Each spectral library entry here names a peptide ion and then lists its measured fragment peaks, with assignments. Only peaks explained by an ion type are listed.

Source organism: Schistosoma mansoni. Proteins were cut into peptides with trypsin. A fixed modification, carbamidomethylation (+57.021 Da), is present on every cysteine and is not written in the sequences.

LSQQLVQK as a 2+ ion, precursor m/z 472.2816
72.081 : 14 imm V
84.045 : 13 imm Q-NH3
84.081 : 17 imm K-NH3
86.097 : 100 imm L/I
101.071 : 22 imm Q
129.102 : 21 y1-H2O
130.086 : 10 y1-NH3
147.113 : 17 y1
173.128 : 13 a2
183.112 : 2 b2-H2O
201.123 : 6 b2
216.098 : 9 SQ internal
228.134 : 5 VQ internal
242.149 : 4 QL internal
244.165 : 6 y4++
257.123 : 3 QQ internal
257.160 : 6 y2-H2O
258.144 : 13 y2-NH3
275.171 : 8 y2
341.218 : 3 QLV internal
344.156 : 7 SQQ internal
374.239 : 8 y3
440.213 : 2 b4-NH3
457.239 : 6 b4
487.323 : 5 y4
598.357 : 3 y5-NH3
615.384 : 3 y5
726.410 : 3 y6-NH3
830.473 : 4 y7
Confidence: almost certain, 99%